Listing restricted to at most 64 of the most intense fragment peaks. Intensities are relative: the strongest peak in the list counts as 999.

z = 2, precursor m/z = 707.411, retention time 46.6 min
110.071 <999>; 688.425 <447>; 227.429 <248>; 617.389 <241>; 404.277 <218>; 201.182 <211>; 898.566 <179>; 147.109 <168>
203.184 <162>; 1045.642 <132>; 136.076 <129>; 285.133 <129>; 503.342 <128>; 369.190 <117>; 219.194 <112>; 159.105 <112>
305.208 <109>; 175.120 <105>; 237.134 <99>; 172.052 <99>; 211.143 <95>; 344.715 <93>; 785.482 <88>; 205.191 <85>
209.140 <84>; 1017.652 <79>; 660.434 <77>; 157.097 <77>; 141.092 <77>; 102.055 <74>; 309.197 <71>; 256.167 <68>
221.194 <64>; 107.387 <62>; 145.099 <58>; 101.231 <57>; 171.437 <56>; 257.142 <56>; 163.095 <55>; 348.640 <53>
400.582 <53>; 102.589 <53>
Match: (+304.21)-VVNAPIFHVN, 0.99
Monoisotopic mass: 1412.8083 Da; Explained intensity: 53%; Observed mass: 1412.807 Da; Cleavage: one end was not made by the enzyme; Order not shown by the fragments: H8-N10
Ions assigned: [(110.07, "H immonium"), (688.43, "b4"), (617.39, "b3"), (404.28, "b1"), (898.57, "b6"), (1045.64, "b7"), (285.13, "internal-FH"), (503.34, "b2"), (369.19, "y3"), (237.13, "internal-HV"), (211.14, "internal-PI"), (785.48, "b5"), (209.14, "internal-HV-CO"), (660.43, "a4")]

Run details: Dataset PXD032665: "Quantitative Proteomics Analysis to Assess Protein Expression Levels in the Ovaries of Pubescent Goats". The origin of the sample is Capra hircus. Recorded for this sample: strain: Anhui white goat; material: ovary; itraq mix: prepubertal and pubertal ovaries. The digest was prepared with trypsin. Measured on Q Exactive HF.